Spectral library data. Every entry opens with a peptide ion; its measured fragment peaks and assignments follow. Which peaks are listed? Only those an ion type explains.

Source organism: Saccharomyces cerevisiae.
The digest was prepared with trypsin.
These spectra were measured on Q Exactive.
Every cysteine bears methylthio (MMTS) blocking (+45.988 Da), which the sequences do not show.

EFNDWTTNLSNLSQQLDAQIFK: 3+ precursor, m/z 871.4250
x 187.070; intensity 12; annotation DA internal
x 200.139; intensity 22; annotation NL-CO internal
x 202.082; intensity 22; annotation SN internal
x 204.134; intensity 9; annotation y3 2+
x 216.097; intensity 29; annotation TN internal
x 228.134; intensity 13; annotation NL internal
x 230.077; intensity 22; annotation ND internal
x 249.123; intensity 40; annotation a2
x 259.109; intensity 10; annotation b2-H2O
x 277.117; intensity 9; annotation b2
x 294.180; intensity 66; annotation y2
x 297.155; intensity 10; annotation NLS-H2O internal
x 300.154; intensity 46; annotation LDA internal
x 315.131; intensity 13; annotation DAQ internal
x 315.165; intensity 9; annotation NLS internal
x 344.157; intensity 9; annotation SQQ internal
x 373.148; intensity 35; annotation b3-H2O
x 407.264; intensity 35; annotation y3
x 416.155; intensity 10; annotation NDW internal
x 428.211; intensity 13; annotation QLDA internal
x 430.230; intensity 9; annotation TTNL internal
x 488.177; intensity 43; annotation b4-H2O
x 506.192; intensity 9; annotation b4
x 518.296; intensity 11; annotation y4-NH3
x 535.325; intensity 21; annotation y4
x 606.360; intensity 52; annotation y5
x 664.267; intensity 12; annotation a5
x 692.270; intensity 9; annotation b5
x 721.384; intensity 75; annotation y6
x 776.287; intensity 10; annotation b6-NH3
x 793.314; intensity 9; annotation b6
x 834.471; intensity 76; annotation y7
x 945.507; intensity 24; annotation y8-NH3
x 962.524; intensity 53; annotation y8
x 1008.407; intensity 9; annotation b8
x 1073.562; intensity 37; annotation y9-NH3
x 1090.586; intensity 35; annotation y9
x 1121.486; intensity 9; annotation b9
x 1177.616; intensity 100; annotation y10
x 1290.708; intensity 9; annotation y11
x 1404.729; intensity 11; annotation y12
x 1491.774; intensity 23; annotation y13
Reliability: 0.99

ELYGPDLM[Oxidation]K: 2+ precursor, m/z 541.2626
x 84.045; intensity 8; annotation imm(E-H2O)
x 84.081; intensity 14; annotation imm(K-NH3)
x 86.097; intensity 48; annotation imm(L/I)
x 102.055; intensity 6; annotation a1
x 129.102; intensity 20; annotation y1-H2O
x 130.086; intensity 7; annotation y1-NH3
x 136.075; intensity 100; annotation imm(Y)
x 147.112; intensity 13; annotation y1
x 213.086; intensity 2; annotation PD internal
x 215.138; intensity 69; annotation a2
x 221.090; intensity 5; annotation YG internal
x 225.122; intensity 8; annotation b2-H2O
x 243.133; intensity 12; annotation b2
x 294.147; intensity 10; annotation y2
x 310.159; intensity 6; annotation y5 2+
x 343.231; intensity 2; annotation y3-CH4SO
x 383.190; intensity 2; annotation GPDL internal
x 388.188; intensity 3; annotation b3-H2O
x 407.231; intensity 8; annotation y3
x 433.170; intensity 2; annotation YGPD internal
x 555.312; intensity 10; annotation y5-CH4SO
x 612.330; intensity 25; annotation y6-CH4SO
x 619.311; intensity 20; annotation y5
x 676.332; intensity 33; annotation y6
x 775.395; intensity 19; annotation y7-CH4SO
x 839.394; intensity 13; annotation y7
Reliability: 0.90